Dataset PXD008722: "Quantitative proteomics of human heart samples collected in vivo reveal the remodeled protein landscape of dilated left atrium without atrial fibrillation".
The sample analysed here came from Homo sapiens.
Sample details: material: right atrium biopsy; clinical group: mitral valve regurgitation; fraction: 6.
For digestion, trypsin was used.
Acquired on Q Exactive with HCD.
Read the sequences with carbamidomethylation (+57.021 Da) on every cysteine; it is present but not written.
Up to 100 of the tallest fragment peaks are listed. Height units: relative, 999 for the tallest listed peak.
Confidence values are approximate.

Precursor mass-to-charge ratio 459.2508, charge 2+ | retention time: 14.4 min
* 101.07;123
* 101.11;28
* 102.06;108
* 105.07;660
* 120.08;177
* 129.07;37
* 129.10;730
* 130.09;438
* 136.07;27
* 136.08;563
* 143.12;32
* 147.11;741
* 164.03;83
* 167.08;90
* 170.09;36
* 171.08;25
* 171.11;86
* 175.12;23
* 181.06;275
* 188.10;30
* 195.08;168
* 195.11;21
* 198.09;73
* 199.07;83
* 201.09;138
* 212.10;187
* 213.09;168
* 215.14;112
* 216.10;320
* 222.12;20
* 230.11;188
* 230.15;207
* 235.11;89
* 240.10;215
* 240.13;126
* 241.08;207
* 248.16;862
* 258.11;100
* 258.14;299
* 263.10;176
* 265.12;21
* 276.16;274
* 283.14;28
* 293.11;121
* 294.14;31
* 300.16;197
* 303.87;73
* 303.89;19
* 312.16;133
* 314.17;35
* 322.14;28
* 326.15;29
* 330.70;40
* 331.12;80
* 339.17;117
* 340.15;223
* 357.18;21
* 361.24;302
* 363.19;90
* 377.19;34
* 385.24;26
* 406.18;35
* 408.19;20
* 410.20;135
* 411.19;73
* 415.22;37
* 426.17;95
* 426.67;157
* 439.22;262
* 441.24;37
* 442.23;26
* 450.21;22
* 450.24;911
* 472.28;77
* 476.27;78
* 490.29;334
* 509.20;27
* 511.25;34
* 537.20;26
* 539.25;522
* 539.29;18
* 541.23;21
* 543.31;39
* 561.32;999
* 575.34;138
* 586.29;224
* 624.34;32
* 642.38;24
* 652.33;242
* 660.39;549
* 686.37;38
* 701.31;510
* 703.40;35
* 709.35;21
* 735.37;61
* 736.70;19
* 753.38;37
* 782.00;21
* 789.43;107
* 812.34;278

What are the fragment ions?
147.11,y(1)
248.16,y(2)
361.24,y(3)
490.29,y(4)
561.32,y(5)
660.39,y(6)
330.70,y(6)^2
789.43,y(7)
258.11,b(2)
357.18,b(3)
129.10,y(1)-18
130.09,y(1)-17
230.15,y(2)-18
472.28,y(4)-18
543.31,y(5)-18
642.38,y(6)-18
240.10,b(2)-18
241.08,b(2)-17
339.17,b(3)-18
340.15,b(3)-17
410.20,b(4)-18
411.19,b(4)-17
539.25,b(5)-18
652.33,b(6)-18
753.38,b(7)-18
101.07,a(1)
230.11,a(2)
450.24,prec-18^2
143.12,int. VA-28
171.11,int. VA
201.09,int. AE
215.14,int. IT
300.16,int. EVA
314.17,int. AEI
415.22,int. AEIT
101.11,immonium K
102.06,immonium E

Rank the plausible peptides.
QEVAEITK - confident
Probably mixed in: SQDFYEK [z=2] - b(2) 216.10, y(2) 276.16, b(3) 331.12, y(3) 439.22, y(4) 586.29, y(5) 701.31